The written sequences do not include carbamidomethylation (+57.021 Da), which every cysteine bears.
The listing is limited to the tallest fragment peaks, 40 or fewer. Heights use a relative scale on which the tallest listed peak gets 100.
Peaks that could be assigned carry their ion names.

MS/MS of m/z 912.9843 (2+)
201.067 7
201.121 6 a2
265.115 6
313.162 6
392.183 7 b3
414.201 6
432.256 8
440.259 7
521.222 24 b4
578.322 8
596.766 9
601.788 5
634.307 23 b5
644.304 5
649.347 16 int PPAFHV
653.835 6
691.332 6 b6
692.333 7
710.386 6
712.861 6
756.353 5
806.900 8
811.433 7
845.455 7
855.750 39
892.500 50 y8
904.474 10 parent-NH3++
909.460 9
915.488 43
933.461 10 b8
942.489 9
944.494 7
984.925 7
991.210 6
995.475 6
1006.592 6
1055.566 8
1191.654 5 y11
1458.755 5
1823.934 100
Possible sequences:
  DLYEIGEIPPAFHVPK	0.90
Modified residues: none
Formula: C87H129N19O24
Calculated monoisotopic mass: 1823.9458 Da
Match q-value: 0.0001
Source protein: Alcohol dehydrogenase (CCNA_03181, A0A0H3CCH1)
Protein positions: 13-28
Precursor neutral mass: 1823.954 Da
Order not shown by the fragments: D1-Y3, E7-I8, P9-K16

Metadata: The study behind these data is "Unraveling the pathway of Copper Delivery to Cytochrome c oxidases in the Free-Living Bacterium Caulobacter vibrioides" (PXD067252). The sample material stems from Caulobacter vibrioides NA1000. Conditions of this sample: strain: NA1000; material: whole cells. The protease used was trypsin. What were the spectra measured on? timsTOF Pro.